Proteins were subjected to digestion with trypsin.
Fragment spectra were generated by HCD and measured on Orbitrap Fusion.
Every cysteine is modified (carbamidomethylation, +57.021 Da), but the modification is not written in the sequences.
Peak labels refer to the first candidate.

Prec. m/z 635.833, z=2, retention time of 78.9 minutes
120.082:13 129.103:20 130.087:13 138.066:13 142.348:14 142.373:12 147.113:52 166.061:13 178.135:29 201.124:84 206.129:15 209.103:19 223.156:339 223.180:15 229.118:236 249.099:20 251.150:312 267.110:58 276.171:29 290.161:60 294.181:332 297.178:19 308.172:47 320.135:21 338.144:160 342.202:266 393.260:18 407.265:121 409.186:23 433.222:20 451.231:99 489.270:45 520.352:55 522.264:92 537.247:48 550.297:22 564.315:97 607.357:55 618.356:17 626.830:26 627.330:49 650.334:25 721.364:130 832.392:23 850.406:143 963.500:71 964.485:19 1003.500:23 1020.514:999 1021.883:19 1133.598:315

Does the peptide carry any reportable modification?
Nope.

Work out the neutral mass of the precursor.
Mass (neutral) 1269.651 Da, computed as (m/z − 1.00728) × 2.

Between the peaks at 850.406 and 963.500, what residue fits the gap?
The gap equals 113.094 and corresponds to leucine or isoleucine (L/I), which has a residue mass of 113.084.

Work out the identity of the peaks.
537.247 is y5 | 650.334 is y6 | 721.364 is y7 | 850.406 is y8 | 963.500 is y9 | 1020.514 is y10 | 1133.598 is y11 | 251.150 is b2 | 308.172 is b3 | 550.297 is b5 | 832.392 is y8-H2O | 1003.500 is y10-NH3 | 290.161 is b3-H2O | 223.156 is a2 | 626.830 is p-H2O(2+)

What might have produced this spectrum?
HLGLEALMSSGR
Certainty: 0.99
Runners-up: none in contention

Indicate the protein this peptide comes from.
Sestrin-2 (SESN2, P58004), residues 64 to 75.